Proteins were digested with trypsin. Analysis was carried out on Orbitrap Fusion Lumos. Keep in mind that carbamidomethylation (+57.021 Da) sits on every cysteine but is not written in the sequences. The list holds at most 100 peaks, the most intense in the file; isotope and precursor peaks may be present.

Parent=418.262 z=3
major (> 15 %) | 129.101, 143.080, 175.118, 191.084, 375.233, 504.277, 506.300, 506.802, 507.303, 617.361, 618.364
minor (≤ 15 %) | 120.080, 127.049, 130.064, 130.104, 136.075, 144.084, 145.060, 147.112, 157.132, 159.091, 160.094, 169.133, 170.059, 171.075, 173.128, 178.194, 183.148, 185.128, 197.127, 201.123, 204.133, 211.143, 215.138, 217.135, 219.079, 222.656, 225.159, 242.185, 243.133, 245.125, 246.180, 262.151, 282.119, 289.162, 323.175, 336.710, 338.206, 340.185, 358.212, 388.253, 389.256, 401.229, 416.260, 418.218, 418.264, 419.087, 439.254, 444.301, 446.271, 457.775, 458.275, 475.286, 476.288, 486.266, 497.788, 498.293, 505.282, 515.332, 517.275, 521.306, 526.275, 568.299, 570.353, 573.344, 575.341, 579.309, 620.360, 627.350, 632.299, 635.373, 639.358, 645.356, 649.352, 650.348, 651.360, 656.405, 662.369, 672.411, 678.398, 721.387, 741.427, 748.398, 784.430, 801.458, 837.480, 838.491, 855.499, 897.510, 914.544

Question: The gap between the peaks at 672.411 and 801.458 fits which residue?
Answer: The interval measures 129.047 and matches glutamate (E), residue mass 129.043.

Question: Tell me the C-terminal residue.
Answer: The residue is arginine (R).

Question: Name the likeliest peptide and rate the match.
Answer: LKPLEVELRR (confident)

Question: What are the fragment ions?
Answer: 506.300 -> y8^2+, 506.802 -> y8^2+ iso1, 175.118 -> y1, 507.303 -> y8^2+ iso2, 457.775 -> y7^2+, 458.275 -> y7^2+ iso1, 784.430 -> y6-NH3, 801.458 -> y6, 340.185 -> internal-PLE, 497.788 -> y8-NH3^2+, 897.510 -> y7-NH3, 401.229 -> y6^2+, 242.185 -> b2, 222.656 -> y3^2+, 336.710 -> y5^2+, 498.293 -> y8-NH3^2+ iso1, 568.299 -> internal-PLEVE, 444.301 -> y3, 914.544 -> y7, 439.254 -> internal-PLEV, 672.411 -> y5, 573.344 -> y4, 225.159 -> b2-NH3, 570.353 -> y9^2+

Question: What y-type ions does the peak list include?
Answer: y1, y3, y4, y5, y6, y7, y8 and y9.

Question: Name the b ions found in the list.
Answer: b2.

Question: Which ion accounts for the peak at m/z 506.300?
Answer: The ion at m/z 506.300 is y8^2+, corresponding to the last 8 residues (PLEVELRR), charge 2+.

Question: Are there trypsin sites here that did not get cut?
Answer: 1 in total, after R9.